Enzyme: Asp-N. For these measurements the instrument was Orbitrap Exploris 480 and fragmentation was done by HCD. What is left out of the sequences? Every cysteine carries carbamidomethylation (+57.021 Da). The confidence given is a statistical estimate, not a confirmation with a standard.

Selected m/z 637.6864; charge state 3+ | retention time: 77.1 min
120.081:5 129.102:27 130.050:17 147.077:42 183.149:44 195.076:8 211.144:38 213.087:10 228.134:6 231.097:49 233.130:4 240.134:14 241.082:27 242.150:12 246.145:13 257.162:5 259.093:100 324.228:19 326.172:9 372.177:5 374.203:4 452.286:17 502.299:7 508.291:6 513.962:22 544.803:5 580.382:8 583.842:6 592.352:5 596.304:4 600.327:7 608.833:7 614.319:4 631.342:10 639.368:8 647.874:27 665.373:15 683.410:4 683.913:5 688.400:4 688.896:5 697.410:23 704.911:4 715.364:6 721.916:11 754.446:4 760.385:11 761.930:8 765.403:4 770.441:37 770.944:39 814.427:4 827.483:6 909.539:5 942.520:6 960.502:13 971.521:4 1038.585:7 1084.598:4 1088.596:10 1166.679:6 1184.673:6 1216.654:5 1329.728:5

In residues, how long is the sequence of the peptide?
The peptide has 16 residues.

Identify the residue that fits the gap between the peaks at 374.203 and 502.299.
The residue matching the gap of 128.096 is lysine (K), residue mass 128.095.

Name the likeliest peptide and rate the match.
  EEIPLLQKSLEEKQVQ (confidence 0.99)

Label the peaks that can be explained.
y1 at 147.077, y2 at 246.145, y3 at 374.203, y4 at 502.299, y5 at 631.342, y6 at 760.385, y8 at 960.502, y9 at 1088.596, y9++ at 544.803, y10 at 1216.654, y10++ at 608.833, y11 at 1329.728, y11++ at 665.373, y12++ at 721.916, y13++ at 770.441, y13+++ at 513.962, b2 at 259.093, b3 at 372.177, b9 at 1038.585, y1-NH3 at 130.050, y2-H2O at 228.134, y5-NH3 at 614.319, y13-NH3++ at 761.930, b2-H2O at 241.082, a2 at 231.097, internal IP-CO at 183.149, internal IP at 211.144, internal LQ at 242.150, internal QK at 257.162, internal IPL at 324.228, internal PLLQ at 452.286, internal PLLQK at 580.382, y13++ iso1 at 770.944